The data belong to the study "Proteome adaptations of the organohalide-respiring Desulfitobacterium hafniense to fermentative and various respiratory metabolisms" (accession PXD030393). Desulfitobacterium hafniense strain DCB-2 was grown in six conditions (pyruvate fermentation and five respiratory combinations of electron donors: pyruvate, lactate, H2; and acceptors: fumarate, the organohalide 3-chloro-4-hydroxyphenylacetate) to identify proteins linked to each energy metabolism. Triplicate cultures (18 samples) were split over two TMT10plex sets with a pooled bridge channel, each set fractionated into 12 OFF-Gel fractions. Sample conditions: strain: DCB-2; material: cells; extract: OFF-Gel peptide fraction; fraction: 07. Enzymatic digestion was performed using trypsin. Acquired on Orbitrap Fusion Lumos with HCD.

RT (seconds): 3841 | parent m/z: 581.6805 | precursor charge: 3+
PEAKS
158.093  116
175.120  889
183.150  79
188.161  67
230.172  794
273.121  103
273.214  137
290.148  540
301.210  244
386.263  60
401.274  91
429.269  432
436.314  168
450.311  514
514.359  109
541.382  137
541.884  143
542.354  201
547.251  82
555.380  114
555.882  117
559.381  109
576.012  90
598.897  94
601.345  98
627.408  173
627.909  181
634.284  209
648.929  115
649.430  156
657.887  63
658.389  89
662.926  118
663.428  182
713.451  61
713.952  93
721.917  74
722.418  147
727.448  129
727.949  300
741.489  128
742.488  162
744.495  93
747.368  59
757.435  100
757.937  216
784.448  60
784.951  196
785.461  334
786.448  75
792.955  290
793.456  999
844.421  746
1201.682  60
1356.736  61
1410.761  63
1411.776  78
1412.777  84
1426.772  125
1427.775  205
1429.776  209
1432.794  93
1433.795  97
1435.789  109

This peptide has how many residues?
12 residues.

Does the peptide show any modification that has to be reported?
Yes; a TMT 6/10/11-plex tag on the N-terminus and a TMT 6/10/11-plex tag on K4.

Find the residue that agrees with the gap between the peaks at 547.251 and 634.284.
The separation is 87.033, consistent with serine (S) at residue mass 87.032.

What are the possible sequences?
(tmt)-AQIK(tmt)PISGAEDR
ID confidence: confident

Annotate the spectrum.
y1-NH3 158.093, y1 175.120, intact tag 230.172, y2-NH3 273.121, a1 273.214, y2 290.148, b1 301.210, a2 401.274, b2 429.269, b4 2+ 450.311, a3 514.359, b3 542.354, y5 547.251, b6 2+ 555.380, b6 2+ isotope 555.882, b7 2+ 598.897, y9 2+ 601.345, b8 2+ 627.408, b8 2+ isotope 627.909, y6 634.284, y10 2+ 657.887, y10 2+ isotope 658.389, b9 2+ 662.926, b9 2+ isotope 663.428, y11 2+ 721.917, b10 2+ 727.448, y7 747.368, y8 844.421, y9 1201.682

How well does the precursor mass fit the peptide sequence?
The computed m/z is 581.6770; the error is therefore +6.0 ppm.

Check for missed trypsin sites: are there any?
None were missed.

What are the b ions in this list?
b1, b2, b3, b4, b6, b7, b8, b9 and b10.

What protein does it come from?
Radical SAM domain protein (Dhaf_4172, B8FTT8), residues 2 to 13.